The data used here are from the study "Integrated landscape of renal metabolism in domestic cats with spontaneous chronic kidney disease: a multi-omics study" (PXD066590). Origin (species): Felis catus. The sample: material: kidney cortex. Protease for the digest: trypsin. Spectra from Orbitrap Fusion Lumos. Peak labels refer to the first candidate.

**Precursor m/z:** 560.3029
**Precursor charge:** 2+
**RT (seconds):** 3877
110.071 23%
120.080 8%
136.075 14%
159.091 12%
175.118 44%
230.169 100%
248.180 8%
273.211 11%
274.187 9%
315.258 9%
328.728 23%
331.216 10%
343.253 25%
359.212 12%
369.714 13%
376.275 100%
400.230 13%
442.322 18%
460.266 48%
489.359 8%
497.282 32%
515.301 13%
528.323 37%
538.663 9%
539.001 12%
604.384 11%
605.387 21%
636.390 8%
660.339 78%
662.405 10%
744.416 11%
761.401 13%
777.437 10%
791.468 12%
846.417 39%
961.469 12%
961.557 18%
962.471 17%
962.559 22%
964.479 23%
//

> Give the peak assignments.
175.12 y(1)
274.19 y(2)
460.27 y(3)
359.21 b(1)
660.34 b(4)
846.42 b(5)
331.22 a(1)
159.09 immonium W
230.17 whole tag

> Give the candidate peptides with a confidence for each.
[TMT6plex]-EVSDWVR
Conf.: fairly confident, 95%

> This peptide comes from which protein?
Myosin VIIB (MYO7B, A0ABI7YG53), residues 1866 to 1872 (other genes whose proteins hold it: 1).

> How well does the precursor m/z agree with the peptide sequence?
A theoretical m/z of 560.3034 puts the error at -1.0 ppm.

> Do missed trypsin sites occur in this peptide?
No missed cleavages.